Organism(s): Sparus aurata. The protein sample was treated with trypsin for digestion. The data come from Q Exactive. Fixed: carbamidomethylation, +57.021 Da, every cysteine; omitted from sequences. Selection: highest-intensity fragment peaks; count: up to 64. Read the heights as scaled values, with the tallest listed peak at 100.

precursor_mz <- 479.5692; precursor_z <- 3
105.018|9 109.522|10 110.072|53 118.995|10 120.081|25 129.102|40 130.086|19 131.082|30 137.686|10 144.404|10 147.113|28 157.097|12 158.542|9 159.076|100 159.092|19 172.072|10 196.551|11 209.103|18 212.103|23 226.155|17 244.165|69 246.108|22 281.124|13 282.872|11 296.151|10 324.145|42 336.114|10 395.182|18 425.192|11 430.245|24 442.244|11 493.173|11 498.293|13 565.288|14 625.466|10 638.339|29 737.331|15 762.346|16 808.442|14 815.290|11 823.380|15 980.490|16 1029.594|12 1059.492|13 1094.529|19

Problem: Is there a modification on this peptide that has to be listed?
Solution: No.

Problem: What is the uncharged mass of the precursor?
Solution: 1435.686 Da; that is (m/z − 1.00728) times 3.

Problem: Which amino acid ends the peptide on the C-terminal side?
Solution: Lysine, i.e. K.

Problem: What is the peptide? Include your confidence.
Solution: TGSPNGDGLAHWPK (0.99)

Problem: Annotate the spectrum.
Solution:
159.076	b2
244.165	y2
110.072	imm(H)
324.145	internal HW
129.102	y1-H2O
131.082	a2
638.339	y5
147.113	y1
430.245	y3
212.103	internal PN
246.108	b3
159.092	imm(W)
1094.529	y10
130.086	y1-NH3
395.182	internal AHW
209.103	internal AH
226.155	y2-H2O
980.490	y9
808.442	y7
172.072	internal NG
296.151	internal HW-CO

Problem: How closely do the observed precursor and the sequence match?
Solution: Theoretical m/z 479.5688; mass error +0.9 ppm.

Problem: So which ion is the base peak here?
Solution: The peak at m/z 159.076 belongs to b2, i.e. the first 2 residues (TG), charge 1+.

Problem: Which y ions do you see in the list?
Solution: y1, y2, y3, y5, y7, y9 and y10.

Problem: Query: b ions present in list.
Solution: b2 and b3.